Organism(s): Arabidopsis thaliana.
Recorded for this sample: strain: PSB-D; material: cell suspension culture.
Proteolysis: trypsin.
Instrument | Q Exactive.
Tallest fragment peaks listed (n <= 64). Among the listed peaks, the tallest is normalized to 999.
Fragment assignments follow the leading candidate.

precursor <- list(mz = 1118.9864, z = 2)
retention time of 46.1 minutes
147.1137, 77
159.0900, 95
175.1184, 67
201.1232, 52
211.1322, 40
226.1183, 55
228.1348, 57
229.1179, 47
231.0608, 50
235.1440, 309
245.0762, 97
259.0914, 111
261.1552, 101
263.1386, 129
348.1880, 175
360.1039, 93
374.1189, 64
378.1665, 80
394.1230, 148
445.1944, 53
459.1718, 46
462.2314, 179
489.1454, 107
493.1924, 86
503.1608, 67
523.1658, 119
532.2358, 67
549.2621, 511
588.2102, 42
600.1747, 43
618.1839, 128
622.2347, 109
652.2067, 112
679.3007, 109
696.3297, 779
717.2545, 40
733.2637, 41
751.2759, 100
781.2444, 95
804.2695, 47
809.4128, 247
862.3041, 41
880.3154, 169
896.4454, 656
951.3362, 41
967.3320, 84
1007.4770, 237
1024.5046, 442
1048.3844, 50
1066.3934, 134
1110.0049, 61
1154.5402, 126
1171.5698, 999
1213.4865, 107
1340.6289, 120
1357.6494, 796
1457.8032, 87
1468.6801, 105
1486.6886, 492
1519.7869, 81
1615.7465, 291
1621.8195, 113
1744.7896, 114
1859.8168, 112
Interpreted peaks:
mz,ion
147.1137,y1+
159.0900,immonium W
201.1232,internal-SI
231.0608,internal-DD
235.1440,a2+
245.0762,internal-DE
259.0914,internal-EE
261.1552,y2+
263.1386,b2+
348.1880,y3+
360.1039,internal-DDE
374.1189,internal-DEE
378.1665,b3+
394.1230,internal-YDD
462.2314,y4+
489.1454,internal-DDEE
493.1924,b4+
503.1608,internal-DEEE
523.1658,internal-YDDE
532.2358,y5-NH3+
549.2621,y5+
622.2347,b5+
679.3007,y6-NH3+
696.3297,y6+
733.2637,b6-H2O+
751.2759,b6+
809.4128,y7+
862.3041,b7-H2O+
880.3154,b7+
896.4454,y8+
1007.4770,y9-NH3+
1024.5046,y9+
1048.3844,b8-H2O+
1066.3934,b8+
1154.5402,y10-NH3+
1171.5698,y10+
1340.6289,y11-NH3+
1357.6494,y11+
1468.6801,y12-H2O+
1486.6886,y12+
1615.7465,y13+
1744.7896,y14+
1859.8168,y15+
Ranking:
1. VYDDEEEWFQSIFSNSNK: 99%
Share of listed intensity explained: 86%
Source protein: Two-on-two hemoglobin-3 (GLB3, Q67XG0)
Precursor neutral mass: 2235.958 Da
Residues whose order the peaks leave open: V1-Y2